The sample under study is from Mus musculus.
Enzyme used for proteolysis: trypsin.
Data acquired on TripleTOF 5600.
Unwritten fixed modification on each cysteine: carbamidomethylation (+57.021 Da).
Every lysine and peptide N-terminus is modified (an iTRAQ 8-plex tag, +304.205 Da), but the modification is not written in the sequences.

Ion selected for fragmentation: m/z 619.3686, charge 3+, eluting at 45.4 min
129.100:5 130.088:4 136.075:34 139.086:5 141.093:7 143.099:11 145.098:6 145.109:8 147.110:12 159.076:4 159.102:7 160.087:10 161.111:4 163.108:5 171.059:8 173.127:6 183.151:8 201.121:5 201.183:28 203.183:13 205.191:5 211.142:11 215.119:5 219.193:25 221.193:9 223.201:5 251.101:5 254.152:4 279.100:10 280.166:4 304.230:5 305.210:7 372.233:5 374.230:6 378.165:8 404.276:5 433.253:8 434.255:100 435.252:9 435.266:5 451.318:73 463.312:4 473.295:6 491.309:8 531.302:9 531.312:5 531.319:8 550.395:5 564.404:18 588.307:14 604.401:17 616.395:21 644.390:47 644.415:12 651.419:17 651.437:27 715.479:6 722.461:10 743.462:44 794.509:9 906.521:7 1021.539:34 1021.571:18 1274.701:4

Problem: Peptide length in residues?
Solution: Residue count: 11.

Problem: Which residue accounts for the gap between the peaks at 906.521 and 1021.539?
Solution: Here the gap is 115.018, a match for aspartate (D) with its residue mass of 115.027.

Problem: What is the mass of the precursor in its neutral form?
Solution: Neutral mass = 3 × (m/z − 1.00728) = 1855.084 Da.

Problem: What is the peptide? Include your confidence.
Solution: EPLVYDLASLK
How sure: 0.99

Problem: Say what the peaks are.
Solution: 136.075: immonium Y, 159.076: int. AS, 211.142: int. PL, 305.210: whole tag, 378.165: int. VYD, 434.255: b1, 451.318: y1, 531.312: b2, 564.404: y2, 616.395: a3, 644.390: b3, 651.437: y3, 722.461: y4, 743.462: b4, 906.521: b5, 1021.539: b6, 1274.701: b9-H2O